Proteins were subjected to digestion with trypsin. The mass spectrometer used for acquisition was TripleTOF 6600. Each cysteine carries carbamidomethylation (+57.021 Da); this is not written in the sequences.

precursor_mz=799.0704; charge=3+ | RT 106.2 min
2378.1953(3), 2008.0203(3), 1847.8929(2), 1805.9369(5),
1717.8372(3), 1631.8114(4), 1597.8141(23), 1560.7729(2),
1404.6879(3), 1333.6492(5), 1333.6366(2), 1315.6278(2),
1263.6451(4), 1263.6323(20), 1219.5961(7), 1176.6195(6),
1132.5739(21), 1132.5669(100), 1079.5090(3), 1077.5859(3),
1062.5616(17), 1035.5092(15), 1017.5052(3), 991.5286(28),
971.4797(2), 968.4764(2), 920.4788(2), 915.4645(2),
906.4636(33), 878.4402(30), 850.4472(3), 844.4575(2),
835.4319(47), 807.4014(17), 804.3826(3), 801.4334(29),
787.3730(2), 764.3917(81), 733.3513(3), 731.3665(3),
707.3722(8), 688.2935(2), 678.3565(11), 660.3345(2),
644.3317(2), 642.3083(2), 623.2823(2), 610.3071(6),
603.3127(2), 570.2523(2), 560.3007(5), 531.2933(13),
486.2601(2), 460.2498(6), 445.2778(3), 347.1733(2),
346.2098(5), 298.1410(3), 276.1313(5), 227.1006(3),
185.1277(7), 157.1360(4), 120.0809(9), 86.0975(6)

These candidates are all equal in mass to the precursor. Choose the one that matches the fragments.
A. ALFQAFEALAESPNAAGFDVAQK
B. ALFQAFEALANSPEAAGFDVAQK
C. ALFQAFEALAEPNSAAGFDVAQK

B, peptide ALFQAFEALANSPEAAGFDVAQK.

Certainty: very high
Identified fragments: Imm-L/I 86.0975, Imm-F 120.0809, a(2) 157.1360, b(2) 185.1277, int PE 227.1006, int PEA 298.1410, y(3) 346.2098, int FQA 347.1733, y(4) 445.2778, b(4) 460.2498, b(5) 531.2933, y(5) 560.3007, y(12)^2 610.3071, b(6) 678.3565, y(6) 707.3722, y(7) 764.3917, b(7) 807.4014, y(8) 835.4319, a(8) 850.4472, b(8) 878.4402, y(9) 906.4636, y(19)^2 968.4764, b(9) 991.5286, y(10)-18 1017.5052, y(10) 1035.5092, b(10) 1062.5616, y(11) 1132.5669, b(11) 1176.6195, y(12) 1219.5961, b(12) 1263.6323, y(13)-18 1315.6278, y(13) 1333.6366, y(14) 1404.6879, b(15) 1560.7729, b(16) 1631.8114, y(17) 1717.8372, y(18)-17 1847.8929